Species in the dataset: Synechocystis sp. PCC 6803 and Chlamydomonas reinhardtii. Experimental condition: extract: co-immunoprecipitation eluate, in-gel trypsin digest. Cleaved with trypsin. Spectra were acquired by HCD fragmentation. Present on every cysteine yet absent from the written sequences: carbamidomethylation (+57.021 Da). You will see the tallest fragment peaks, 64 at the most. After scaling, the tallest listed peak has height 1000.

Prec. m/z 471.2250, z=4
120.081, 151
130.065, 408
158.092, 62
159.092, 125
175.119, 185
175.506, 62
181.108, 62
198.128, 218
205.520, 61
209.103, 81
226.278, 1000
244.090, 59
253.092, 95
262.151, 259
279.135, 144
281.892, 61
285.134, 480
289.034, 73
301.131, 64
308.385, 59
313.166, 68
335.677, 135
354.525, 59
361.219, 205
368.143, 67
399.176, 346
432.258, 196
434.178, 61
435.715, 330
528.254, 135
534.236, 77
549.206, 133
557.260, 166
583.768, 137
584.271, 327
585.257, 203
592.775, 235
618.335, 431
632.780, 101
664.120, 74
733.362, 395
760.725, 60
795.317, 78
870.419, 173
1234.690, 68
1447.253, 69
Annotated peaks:
m/z 175.119: y1+
m/z 262.151: y2+
m/z 361.219: y3+
m/z 432.258: y4+
m/z 618.335: y5+
m/z 733.362: y6+
m/z 870.419: y7+
m/z 435.715: y7++
m/z 528.254: y9++
m/z 592.775: y10++
m/z 285.134: b2+
m/z 399.176: b3+
m/z 585.257: b4+
m/z 632.780: b10++
m/z 158.092: y1-NH3+
m/z 583.768: y10-H2O++
m/z 557.260: a4+
m/z 181.108: int AH-CO
m/z 209.103: int AH
m/z 244.090: int EN
m/z 253.092: int HD
m/z 301.131: int NW
m/z 120.081: immonium F
m/z 159.092: immonium W
Sequence: FHNWLENAHDWAVSR
P(correct): 99%
Next best: none in contention
Modified residues: none
Molecular formula: C86H116N26O23
Theoretical neutral mass: 1880.8707 Da
Mass error: +0.1 ppm
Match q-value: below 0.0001
From protein: isoleucine--tRNA ligase (CHLRE_16g651750v5, A8J9F3)
Protein's organism: Chlamydomonas reinhardtii
Order not fixed by the main ion series: F1-H2, N7-A8